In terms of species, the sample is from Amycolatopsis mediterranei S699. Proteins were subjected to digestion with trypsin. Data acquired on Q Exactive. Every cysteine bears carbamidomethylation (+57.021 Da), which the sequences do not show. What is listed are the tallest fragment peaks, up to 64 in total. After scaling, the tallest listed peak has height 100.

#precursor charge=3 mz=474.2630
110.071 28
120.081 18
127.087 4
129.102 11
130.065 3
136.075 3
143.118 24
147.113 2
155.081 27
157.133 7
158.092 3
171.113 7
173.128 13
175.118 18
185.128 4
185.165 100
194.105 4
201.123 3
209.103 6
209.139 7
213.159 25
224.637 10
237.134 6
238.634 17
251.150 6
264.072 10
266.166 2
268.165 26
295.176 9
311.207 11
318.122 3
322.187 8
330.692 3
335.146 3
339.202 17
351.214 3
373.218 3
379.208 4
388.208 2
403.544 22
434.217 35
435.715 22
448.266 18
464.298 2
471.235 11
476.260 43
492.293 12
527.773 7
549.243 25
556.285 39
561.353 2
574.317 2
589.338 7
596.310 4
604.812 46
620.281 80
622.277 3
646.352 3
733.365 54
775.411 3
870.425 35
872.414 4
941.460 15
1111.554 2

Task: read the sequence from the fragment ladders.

The 3+ precursor at m/z 474.2630 corresponds to a neutral mass of 1419.767 Da.

The y ladder begins at 19.018 (water plus a proton) and is read from the C-terminus:
y1 175.118: +156.100 = R
y2 335.146: +160.028 = C(+57.02)
y3 434.217: +99.071 = V
y4 549.243: +115.026 = D
y5 620.281: +71.038 = A
y6 733.365: +113.084 = L/I
y7 870.425: +137.060 = H
y8 941.460: +71.035 = A
Gap from the last y ion to MH+: 479.31 = an open gap

The steps fix [gap 479.31]AHLADVCR, where a mass stands for residues that they leave open. L = Leu or Ile.

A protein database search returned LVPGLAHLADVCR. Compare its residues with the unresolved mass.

479.31 = LVPGL (calculated 479.311)
Whole peptide: calculated 1419.766 Da, measured 1419.767.

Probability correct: 99%
Labelled peaks: 185.165 [a_2]; 620.281 [y_5]; 733.365 [y_6]; 604.812 [y_11^2]; 476.260 [PGLAH internal]; 556.285 [y_10^2]; 434.217 [y_3]; 870.425 [y_7]; 110.071 [immonium H]; 155.081 [PG internal]; 268.165 [PGL internal]; 549.243 [y_4]; 213.159 [b_2]; 143.118 [GL-28 internal]; 403.544 [y_11^3]; 435.715 [y_7^2]; 175.118 [y_1]; 339.202 [PGLA internal]; 941.460 [y_8]; 471.235 [y_8^2]; 322.187 [LAH internal]; 171.113 [GL internal]; 157.133 [LA-28 internal]; 527.773 [y_9^2]; 251.150 [HL internal]; 209.103 [AH internal]; 127.087 [PG-28 internal]; 185.128 [LA internal]; 379.208 [GLAH internal]; 335.146 [y_2]; 158.092 [y_1-17]; 318.122 [y_2-17]